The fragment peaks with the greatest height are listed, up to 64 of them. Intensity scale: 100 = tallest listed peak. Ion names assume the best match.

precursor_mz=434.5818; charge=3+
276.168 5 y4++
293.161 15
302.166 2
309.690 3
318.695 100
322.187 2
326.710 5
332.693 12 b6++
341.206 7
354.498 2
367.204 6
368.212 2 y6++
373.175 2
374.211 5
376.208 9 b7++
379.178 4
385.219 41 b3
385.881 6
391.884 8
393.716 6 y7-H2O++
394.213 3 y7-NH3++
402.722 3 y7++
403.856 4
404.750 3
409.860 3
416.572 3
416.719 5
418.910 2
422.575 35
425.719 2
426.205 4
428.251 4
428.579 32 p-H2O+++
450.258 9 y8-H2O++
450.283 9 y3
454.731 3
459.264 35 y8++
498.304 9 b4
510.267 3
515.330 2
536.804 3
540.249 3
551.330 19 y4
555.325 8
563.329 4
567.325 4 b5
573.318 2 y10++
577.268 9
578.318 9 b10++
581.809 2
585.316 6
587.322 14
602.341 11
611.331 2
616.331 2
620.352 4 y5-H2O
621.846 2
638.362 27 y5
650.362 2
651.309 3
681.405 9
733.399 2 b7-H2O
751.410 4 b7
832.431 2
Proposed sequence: RIDIS(-18.01)PSTFRK - 90%
Mods: dehydration on S5
Chemical formula: C58H96N18O16
Calculated mass: 1300.7252 Da
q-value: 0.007
Protein: Thyroid hormone receptor-associated protein 3 (Thrap3, Q569Z6)
Protein positions: 675-685
Species: Mus musculus
Precursor neutral mass: 1300.724 Da
Order taken from the database: I2-D3, F9-R10

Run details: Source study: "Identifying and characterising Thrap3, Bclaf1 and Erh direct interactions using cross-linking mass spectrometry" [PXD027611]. The specimen is from Mus musculus. Sample details: strain: mouse embryonic stem cells; material: nuclear extract; treatment: DSSO cross-linking; extract: anti-ARID1A immunoprecipitation, high-pH reversed-phase fractionated. The sample was digested using trypsin. Precursors were fragmented using CID; instrument: Orbitrap Fusion Lumos.